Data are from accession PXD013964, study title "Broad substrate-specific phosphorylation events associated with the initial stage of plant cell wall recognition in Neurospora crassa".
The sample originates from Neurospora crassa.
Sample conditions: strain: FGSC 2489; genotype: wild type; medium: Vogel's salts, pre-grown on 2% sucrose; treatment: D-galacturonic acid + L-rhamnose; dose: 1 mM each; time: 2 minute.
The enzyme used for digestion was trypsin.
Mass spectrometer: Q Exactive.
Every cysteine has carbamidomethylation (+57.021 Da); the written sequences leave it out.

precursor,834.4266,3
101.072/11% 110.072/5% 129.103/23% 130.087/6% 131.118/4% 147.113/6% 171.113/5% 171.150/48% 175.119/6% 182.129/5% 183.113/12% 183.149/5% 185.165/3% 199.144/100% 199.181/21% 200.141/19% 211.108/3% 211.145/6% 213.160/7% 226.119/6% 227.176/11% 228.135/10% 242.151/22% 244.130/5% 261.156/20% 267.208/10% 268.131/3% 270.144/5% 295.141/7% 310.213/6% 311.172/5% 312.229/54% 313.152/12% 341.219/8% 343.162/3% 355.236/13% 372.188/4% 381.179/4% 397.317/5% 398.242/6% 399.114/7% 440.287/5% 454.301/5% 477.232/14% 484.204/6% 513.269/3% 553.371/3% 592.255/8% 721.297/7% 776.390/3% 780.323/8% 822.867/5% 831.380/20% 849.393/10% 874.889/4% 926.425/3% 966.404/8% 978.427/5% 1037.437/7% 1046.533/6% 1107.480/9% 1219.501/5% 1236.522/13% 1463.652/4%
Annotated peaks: 147.113: y1 | 261.156: y2 | 477.232: y4 | 592.255: y5 | 721.297: y6 | 849.393: y7 | 978.427: y8 | 1107.480: y9 | 1236.522: y10 | 1463.652: y12 | 831.380: y14(2+) | 874.889: y15(2+) | 199.144: b2 | 312.229: b3 | 553.371: b5 | 129.103: y1-H2O | 130.087: y1-NH3 | 244.130: y2-NH3 | 372.188: y3-H2O | 1219.501: y10-NH3 | 822.867: y14-NH3(2+) | 171.150: a2 | 185.165: internal VL-CO | 199.181: internal LI-CO | 200.141: internal QV-CO | 213.160: internal VL | 227.176: internal LI | 228.135: internal QV | 242.151: internal IQ | 295.141: internal PTN-H2O | 313.152: internal PTN | 341.219: internal IQV | 355.236: internal LIQ | 454.301: internal VLIQ | 101.072: immonium Q
Peptide matches:
#1 VVLIQVTSPTNIEEEKEDSENK | almost certain, 99%
Chemical formula: C106H177N27O42
Calculated monoisotopic mass: 2500.2544 Da
Precursor mass error: +1.4 ppm
Matched intensity: 76%
Bond coverage: 15 of 21
Protein's organism: Neurospora crassa
Measured neutral mass: 2500.258 Da
Residues the ladder does not order: I4-Q5, V6-T7, P9-T10, N11-I12, S19-E20